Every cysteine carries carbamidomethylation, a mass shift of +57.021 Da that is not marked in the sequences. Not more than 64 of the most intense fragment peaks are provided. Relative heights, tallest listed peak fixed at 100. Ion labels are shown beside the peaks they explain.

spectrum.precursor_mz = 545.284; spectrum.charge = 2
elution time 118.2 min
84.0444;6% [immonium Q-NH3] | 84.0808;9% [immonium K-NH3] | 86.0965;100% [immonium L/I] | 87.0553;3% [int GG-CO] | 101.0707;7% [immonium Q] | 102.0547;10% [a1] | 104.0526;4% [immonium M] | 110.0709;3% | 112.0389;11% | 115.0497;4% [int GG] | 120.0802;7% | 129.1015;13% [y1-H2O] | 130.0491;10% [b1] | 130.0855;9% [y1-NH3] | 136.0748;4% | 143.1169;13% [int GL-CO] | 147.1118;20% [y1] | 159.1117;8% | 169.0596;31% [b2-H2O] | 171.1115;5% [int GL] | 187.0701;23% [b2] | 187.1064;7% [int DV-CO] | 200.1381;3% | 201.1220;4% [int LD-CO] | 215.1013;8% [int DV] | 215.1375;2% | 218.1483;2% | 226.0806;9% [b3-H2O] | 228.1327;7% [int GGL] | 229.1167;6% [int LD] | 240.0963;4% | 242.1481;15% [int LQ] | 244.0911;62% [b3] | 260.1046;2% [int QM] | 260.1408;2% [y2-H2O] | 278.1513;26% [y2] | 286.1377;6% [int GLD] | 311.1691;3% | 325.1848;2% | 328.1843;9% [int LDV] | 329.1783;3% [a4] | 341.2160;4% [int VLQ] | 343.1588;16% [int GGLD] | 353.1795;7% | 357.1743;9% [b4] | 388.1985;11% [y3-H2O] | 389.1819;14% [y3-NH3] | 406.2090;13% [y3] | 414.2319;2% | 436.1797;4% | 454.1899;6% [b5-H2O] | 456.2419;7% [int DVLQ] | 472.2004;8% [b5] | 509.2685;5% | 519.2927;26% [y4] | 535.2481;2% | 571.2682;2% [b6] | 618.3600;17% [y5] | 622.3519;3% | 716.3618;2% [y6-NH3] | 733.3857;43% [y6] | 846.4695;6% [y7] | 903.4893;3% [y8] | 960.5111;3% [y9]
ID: (+42.01)-SGGLDVLQMK (high, 99%)
Mods: acetylation on the N-terminus
Theoretical neutral mass: 1088.5536 Da
Protein match: Small ribosomal subunit protein uS2 (rpsa, Q4QY71)
Location: 2-11
Measured neutral mass: 1088.553 Da
Stretches of unproven order: none

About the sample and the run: Origin (species): Sparus aurata. Experimental condition: material: skin mucus; treatment: repeated net-handling. Peptides were produced with trypsin as the protease. Instrument for these spectra: Q Exactive.